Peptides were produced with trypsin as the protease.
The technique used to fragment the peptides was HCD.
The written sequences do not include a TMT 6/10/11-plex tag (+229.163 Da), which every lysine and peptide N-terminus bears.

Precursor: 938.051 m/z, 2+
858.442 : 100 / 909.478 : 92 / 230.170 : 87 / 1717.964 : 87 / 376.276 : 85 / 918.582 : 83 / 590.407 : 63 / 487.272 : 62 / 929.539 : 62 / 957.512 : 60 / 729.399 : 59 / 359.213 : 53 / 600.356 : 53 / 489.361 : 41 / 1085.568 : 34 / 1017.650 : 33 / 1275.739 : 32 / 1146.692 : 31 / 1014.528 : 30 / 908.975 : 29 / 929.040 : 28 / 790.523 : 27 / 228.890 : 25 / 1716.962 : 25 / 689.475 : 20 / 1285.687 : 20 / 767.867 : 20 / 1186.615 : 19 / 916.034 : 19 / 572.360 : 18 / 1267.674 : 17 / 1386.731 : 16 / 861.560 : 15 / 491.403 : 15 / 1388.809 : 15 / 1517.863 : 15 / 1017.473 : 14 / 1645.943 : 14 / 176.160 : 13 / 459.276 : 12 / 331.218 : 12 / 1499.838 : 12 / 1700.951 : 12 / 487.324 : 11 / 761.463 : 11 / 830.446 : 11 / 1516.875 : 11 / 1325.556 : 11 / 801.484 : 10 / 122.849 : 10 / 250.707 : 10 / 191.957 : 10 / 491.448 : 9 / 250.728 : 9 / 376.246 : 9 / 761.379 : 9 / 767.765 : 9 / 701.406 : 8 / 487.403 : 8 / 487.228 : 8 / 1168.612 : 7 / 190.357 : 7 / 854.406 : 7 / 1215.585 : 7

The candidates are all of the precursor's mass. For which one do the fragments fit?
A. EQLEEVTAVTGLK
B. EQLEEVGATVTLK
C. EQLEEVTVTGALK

B; EQLEEVGATVTLK.

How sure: very high
Matched peaks:
* 230.170 = tag ion
* 331.218 = a1
* 359.213 = b1
* 376.276 = y1
* 459.276 = a2
* 487.272 = b2
* 489.361 = y2
* 572.360 = a3
* 590.407 = y3
* 600.356 = b3
* 689.475 = y4
* 701.406 = a4
* 729.399 = b4
* 790.523 = y5
* 830.446 = a5
* 858.442 = b5
* 861.560 = y6
* 918.582 = y7
* 929.040 = prec-H2O^2
* 929.539 = prec-NH3^2
* 957.512 = b6
* 1014.528 = b7
* 1017.650 = y8
* 1085.568 = b8
* 1146.692 = y9
* 1168.612 = b9-H2O
* 1186.615 = b9
* 1267.674 = b10-H2O
* 1275.739 = y10
* 1285.687 = b10
* 1386.731 = b11
* 1388.809 = y11
* 1516.875 = y12